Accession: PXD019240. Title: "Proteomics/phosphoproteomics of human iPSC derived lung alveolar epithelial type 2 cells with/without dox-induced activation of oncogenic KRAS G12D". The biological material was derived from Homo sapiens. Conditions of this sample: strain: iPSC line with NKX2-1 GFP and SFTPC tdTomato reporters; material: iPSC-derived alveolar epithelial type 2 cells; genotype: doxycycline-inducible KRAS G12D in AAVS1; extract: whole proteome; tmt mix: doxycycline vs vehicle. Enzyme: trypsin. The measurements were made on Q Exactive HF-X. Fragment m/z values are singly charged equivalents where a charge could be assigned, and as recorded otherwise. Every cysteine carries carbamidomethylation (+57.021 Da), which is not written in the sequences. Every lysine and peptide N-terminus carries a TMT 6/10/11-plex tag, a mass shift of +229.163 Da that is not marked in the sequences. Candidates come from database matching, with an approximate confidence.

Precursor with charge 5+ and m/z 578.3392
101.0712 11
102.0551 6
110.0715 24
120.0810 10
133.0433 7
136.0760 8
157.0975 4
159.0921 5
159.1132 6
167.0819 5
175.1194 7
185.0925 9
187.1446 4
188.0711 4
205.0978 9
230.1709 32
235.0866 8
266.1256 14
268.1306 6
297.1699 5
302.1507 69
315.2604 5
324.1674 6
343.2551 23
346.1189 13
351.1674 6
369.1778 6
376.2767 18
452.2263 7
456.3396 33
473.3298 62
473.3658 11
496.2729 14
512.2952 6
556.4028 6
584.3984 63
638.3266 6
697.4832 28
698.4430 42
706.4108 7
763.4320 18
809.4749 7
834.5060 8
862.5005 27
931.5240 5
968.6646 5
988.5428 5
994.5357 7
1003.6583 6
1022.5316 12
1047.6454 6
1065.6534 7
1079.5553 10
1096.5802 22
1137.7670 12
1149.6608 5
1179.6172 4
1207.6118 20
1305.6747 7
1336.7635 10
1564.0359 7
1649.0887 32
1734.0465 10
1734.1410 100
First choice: LLQLPSTTIENISVSVHQPQPK (confidence 0.90)
Precursor error: +0.4 ppm; Precursor neutral mass: 2886.660 Da; Residues the ladder does not order: P5-V14, S15-Q18, P19-Q20
Peak annotations: y1 at 376.2767; y2 at 473.3298; y4 at 698.4430; y8 at 1149.6608; b1 at 343.2551; b2 at 456.3396; b3 at 584.3984; b4 at 697.4832; y5-NH3 at 809.4749; b8-H2O at 1065.6534; a1 at 315.2604; a3 at 556.4028; internal SVH at 324.1674; internal SVHQ at 452.2263; imm Q at 101.0712; imm E at 102.0551; imm H at 110.0715; tag ion at 230.1709